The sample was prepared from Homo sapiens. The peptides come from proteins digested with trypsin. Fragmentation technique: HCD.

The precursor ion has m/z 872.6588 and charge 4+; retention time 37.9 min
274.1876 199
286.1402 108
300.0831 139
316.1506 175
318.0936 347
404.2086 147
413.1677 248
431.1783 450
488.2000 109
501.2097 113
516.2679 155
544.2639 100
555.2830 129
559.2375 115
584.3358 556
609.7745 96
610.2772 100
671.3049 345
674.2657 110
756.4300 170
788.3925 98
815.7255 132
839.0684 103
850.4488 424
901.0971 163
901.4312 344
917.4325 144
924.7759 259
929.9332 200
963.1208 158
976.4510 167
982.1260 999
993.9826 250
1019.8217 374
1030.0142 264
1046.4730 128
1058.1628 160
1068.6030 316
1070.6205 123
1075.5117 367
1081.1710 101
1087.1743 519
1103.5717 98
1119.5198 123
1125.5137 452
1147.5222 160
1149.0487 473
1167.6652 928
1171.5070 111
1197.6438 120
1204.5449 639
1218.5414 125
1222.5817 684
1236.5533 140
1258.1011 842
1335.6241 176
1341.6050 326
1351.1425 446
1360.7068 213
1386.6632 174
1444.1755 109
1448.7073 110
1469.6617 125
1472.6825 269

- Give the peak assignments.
  y2 +VR 274.1876
y6 788.3925
y7 +E 917.4325
y8 +E 1046.4730
y9 +T 1147.5222
y10 +G 1204.5449
y11 +H 1341.6050
y11^2 671.3049
y12 +Q 1469.6617
y15^2 +FEL 929.9332
y16^2 +K 993.9826
y17^2 +Y 1075.5117
y18^2 +F 1149.0487
y19^2 +F 1222.5817
y20^2 +A 1258.1011
y20^3 839.0684
y21^2 +W 1351.1425
y21^3 901.0971
y22^2 +A 1386.6632
y22^3 924.7759
y23^2 +D 1444.1755
y23^3 963.1208
y24^2 +G 1472.6825
y24^3 982.1260
y25^3 +L 1019.8217
y26^3 +D 1058.1628
y27^3 +S 1087.1743
y28^3 +D 1125.5137
b3 +IDS 316.1506
b4 +D 431.1783
b5 +L 544.2639
b4-18 413.1677
a5 516.2679
int. DLG 286.1402
int. DSD-18 300.0831
int. DSD 318.0936
int. TEEQ 488.2000
y21^3 13C 901.4312

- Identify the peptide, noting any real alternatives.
  IDSDLGDAWAFFYKFELQHGTEEQQEEVR (high)

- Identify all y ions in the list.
  y2, y6, y7, y8, y9, y10, y11, y12, y15, y16, y17, y18, y19, y20, y21, y22, y23, y24, y25, y26, y27 and y28.